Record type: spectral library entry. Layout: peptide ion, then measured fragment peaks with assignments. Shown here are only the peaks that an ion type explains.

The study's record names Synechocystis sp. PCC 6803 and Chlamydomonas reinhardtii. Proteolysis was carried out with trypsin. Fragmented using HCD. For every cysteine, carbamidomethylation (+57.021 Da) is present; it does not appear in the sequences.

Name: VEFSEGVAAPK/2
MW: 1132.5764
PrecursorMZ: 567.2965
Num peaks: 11
120.081 34 F immonium
201.123 100 a2
229.118 81 b2
244.165 54 y2
315.201 18 y3
386.238 15 y4
542.328 23 y6
671.369 22 y7
758.401 38 y8
905.472 67 y9
1034.508 24 y10
Match confidence: secure

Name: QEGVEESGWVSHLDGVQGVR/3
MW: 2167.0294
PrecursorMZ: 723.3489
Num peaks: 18
159.091 22 W immonium
230.113 25 a2
241.081 21 b2-NH3
397.169 30 b4-NH3
459.269 21 y4
615.357 40 y6
705.368 29 y13²⁺
717.351 24 precursor-H2O³⁺
717.679 58 precursor-NH3³⁺
730.383 56 y7
748.883 40 y14²⁺
804.396 21 y15-H2O²⁺
813.402 23 y15²⁺
813.904 27 y15²⁺ 13C
843.469 71 y8
877.927 32 y16²⁺
980.526 46 y9
1067.555 100 y10
Match confidence: secure